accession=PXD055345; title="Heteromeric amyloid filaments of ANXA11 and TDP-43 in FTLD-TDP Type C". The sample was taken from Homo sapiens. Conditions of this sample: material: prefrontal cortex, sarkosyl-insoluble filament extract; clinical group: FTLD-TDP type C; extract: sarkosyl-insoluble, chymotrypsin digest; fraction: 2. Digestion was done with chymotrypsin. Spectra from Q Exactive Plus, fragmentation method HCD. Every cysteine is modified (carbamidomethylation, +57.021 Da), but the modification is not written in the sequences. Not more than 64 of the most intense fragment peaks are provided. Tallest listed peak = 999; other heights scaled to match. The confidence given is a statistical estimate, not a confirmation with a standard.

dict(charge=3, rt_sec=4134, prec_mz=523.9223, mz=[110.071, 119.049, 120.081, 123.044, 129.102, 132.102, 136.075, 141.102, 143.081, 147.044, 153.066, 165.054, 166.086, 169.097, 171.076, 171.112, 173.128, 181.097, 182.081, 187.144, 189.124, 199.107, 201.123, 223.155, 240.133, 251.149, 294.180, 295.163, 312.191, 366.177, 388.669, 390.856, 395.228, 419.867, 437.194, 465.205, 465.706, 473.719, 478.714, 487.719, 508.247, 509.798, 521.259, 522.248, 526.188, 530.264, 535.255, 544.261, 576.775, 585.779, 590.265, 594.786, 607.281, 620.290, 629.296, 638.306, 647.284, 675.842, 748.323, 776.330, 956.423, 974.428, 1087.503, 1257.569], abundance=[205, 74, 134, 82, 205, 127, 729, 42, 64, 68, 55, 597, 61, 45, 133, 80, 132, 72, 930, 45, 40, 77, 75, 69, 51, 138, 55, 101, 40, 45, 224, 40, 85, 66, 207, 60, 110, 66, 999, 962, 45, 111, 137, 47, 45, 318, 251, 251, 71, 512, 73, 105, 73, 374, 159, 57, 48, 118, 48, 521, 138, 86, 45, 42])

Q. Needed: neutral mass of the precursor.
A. The neutral mass is 1568.745 Da, from (m/z − 1.00728) × 3.

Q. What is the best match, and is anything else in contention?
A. HLDSHGEPTITSLY [0.99]

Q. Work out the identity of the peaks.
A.
| m/z | ion |
|---|---|
| 110.071 | immonium H |
| 136.075 | immonium Y |
| 171.112 | int. PT-CO |
| 173.128 | int. SL-CO |
| 181.097 | int. PT-H2O |
| 182.081 | y1 |
| 199.107 | int. PT |
| 201.123 | int. SL |
| 223.155 | a2 |
| 251.149 | b2 |
| 294.180 | int. PTI-H2O |
| 295.163 | y2 |
| 312.191 | int. PTI |
| 366.177 | b3 |
| 388.669 | b7^2+ |
| 437.194 | b8^2+ |
| 478.714 | b9-H2O^2+ |
| 487.719 | b9^2+ |
| 535.255 | b10-H2O^2+ |
| 544.261 | b10^2+ |
| 585.779 | b11-H2O^2+ |
| 590.265 | b5 |
| 594.786 | b11^2+ |
| 629.296 | b12-H2O^2+ |
| 638.306 | b12^2+ |
| 647.284 | b6 |
| 776.330 | b7 |
| 956.423 | b9-H2O |
| 974.428 | b9 |
| 1087.503 | b10 |
| 1257.569 | b12-H2O |

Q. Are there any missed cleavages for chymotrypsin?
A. Total missed: 2 (after L2 and L13).

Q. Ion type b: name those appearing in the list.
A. b2, b3, b5, b6, b7, b8, b9, b10, b11 and b12.

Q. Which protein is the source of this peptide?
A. Nck-associated protein 1 (NCKAP1, Q9Y2A7), residues 775 to 788.

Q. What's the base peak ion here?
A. m/z 478.714, ion b9-H2O^2+, the first 9 residues (HLDSHGEPT), charge 2+ after loss of water.